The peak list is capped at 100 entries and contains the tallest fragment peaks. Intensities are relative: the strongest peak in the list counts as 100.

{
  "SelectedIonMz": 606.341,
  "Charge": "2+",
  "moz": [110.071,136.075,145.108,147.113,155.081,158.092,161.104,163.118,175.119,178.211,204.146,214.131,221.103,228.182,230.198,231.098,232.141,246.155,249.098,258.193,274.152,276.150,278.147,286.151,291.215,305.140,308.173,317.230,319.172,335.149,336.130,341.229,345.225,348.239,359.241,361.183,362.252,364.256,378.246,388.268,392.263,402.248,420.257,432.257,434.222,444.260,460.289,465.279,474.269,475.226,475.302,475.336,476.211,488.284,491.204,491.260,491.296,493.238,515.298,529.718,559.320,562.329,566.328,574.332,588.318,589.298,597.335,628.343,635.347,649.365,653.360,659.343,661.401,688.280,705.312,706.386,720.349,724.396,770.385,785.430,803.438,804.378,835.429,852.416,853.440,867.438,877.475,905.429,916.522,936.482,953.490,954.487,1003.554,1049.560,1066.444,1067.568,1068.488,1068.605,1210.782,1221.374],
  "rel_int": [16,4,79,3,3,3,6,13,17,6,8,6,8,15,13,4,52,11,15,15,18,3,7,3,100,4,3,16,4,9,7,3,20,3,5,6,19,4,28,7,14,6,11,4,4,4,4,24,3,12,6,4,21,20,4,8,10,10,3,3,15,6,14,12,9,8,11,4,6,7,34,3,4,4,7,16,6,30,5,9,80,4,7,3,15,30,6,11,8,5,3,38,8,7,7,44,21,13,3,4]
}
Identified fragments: y_1 (291.215) | y_2 (378.246) | y_3 (465.279) | y_4 (566.328) | y_5 (653.360) | y_6 (724.396) | y_7 (853.440) | y_8 (954.487) | b_1 (258.193) | b_2 (359.241) | b_3 (488.284) | b_4 (559.320) | y_5-H2O (635.347) | y_6-H2O (706.386) | y_7-H2O (835.429) | y_8-H2O (936.482) | b_2-H2O (341.229) | b_5-H2O (628.343) | a_1 (230.198) | a_3 (460.289) | p-H2O^2+ (597.335) | intact tag (145.108)
Candidate sequences:
- [iTRAQ4plex]-LTEASTSSK[iTRAQ4plex] - 99%
Calculated mass: 1210.6649 Da
Intensity explained: 38%
Bonds covered: 8 of 8
Organism: Mus musculus
Precursor neutral mass: 1210.667 Da

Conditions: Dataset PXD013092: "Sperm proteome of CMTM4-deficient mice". The sample originates from Mus musculus. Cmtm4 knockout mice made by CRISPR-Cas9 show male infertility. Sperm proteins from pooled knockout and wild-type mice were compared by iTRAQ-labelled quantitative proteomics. The sample: material: sperm; itraq mix: Cmtm4 knockout and wild type. Protease for the digest: trypsin. Acquisition instrument: Q Exactive.